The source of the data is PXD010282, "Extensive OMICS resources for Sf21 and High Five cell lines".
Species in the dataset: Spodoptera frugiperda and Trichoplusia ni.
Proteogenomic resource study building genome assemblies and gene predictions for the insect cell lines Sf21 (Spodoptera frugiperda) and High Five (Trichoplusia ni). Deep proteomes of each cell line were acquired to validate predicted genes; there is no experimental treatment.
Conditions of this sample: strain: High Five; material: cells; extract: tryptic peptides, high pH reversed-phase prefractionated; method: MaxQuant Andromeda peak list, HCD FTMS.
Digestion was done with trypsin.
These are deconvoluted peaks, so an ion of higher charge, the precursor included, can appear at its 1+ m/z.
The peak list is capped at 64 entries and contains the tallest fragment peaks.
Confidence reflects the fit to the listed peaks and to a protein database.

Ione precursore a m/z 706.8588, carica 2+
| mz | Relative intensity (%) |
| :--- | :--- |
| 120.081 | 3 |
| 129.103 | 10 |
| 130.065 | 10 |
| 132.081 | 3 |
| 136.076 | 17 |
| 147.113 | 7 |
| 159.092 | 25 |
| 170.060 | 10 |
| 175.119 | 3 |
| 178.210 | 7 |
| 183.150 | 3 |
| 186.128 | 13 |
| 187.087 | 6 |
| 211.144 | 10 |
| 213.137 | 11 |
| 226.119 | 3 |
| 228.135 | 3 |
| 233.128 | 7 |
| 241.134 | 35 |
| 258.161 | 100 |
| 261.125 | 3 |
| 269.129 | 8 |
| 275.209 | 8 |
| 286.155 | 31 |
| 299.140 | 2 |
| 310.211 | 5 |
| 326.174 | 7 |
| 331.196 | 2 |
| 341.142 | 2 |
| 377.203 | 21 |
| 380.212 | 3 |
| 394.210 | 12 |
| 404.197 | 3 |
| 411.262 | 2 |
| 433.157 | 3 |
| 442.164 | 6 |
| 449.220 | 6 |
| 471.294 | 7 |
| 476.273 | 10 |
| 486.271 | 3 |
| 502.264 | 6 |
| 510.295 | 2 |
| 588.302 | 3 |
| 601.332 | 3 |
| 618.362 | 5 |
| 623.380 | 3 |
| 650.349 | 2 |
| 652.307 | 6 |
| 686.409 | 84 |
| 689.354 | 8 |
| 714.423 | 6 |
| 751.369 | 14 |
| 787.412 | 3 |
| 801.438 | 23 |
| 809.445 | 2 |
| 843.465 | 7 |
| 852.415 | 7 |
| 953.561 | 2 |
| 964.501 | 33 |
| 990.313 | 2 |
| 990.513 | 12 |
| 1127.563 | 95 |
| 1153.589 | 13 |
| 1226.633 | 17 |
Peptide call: WVYYDPLVTEK
ID confidence: 99%
Elemental formula: C69H97N13O19
Monoisotopic mass: 1411.7024 Da
Mass error: +0.5 ppm
Protein match: Fucosyltransferase (LOC113499332, A0A7E5W4L7)
Protein positions: 233-243
Species: Trichoplusia ni
Marked peaks:
y1-18 129.103
imm. Y 136.076
y1 147.113
imm. W 159.092
int(PL-28) 183.150
int(PL) 211.144
a2 258.161
b2 286.155
int(PLV) 310.211
int(DPL) 326.174
y3 377.203
int(PLVT) 411.262
int(YYD) 442.164
b3 449.220
y4 476.273
y6 686.409
y7 801.438
y8 964.501
y9 1127.563
y10 1226.633